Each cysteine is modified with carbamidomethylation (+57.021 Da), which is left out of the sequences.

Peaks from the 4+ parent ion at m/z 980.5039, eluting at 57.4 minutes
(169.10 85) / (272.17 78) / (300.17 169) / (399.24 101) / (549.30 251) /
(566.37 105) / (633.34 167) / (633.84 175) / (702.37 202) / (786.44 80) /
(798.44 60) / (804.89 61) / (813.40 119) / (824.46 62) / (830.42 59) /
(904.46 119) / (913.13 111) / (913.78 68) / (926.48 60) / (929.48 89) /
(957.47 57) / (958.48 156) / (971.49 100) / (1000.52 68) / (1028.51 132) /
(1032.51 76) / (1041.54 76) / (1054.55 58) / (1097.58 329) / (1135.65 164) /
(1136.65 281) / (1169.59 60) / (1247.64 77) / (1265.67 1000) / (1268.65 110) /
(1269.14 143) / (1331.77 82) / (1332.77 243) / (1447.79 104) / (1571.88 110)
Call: QKGDTPASATAPTEAAQIISAAGDTLSVPAPAVQPEESLK selected as M+1
Assignment confidence: moderate
Alternatives: QKGDTPASATAPTEAAQ(deam)IISAAGDTLSVPAPAVQPEESLK [very weak]
Taxon: Homo sapiens
Precursor neutral mass: 3917.986 Da (M+1 peak)
Assigned peaks under the best match:
- 702.37: y6
- 830.42: y7
- 929.48: y8
- 1000.52: y9
- 1097.58: y10
- 549.30: y10++
- 1265.67: y12
- 633.34: y12++
- 957.47: b10
- 1028.51: b11
- 813.40: b17++
- 926.48: b19++
- 824.46: y16-H2O++
- 804.89: b17-NH3++
- 1032.51: b22-NH3++
- 1269.14: b27-NH3++
- 169.10: PA internal
- 633.84: y12++ isotope

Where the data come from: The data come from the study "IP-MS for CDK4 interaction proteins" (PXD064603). The biological source of the sample is Homo sapiens. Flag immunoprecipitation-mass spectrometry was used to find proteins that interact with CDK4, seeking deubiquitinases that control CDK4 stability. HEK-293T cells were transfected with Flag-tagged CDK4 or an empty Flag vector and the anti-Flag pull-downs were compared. Sample conditions: strain: HEK-293T; material: cells; genotype: Flag-CDK4 overexpression; treatment: anti-Flag immunoprecipitation; time: 48 h after transfection; extract: Flag M2-agarose pull-down, SDS-PAGE. Enzyme used for proteolysis: trypsin. Fragmentation was carried out by HCD, with Orbitrap Fusion Lumos as the instrument.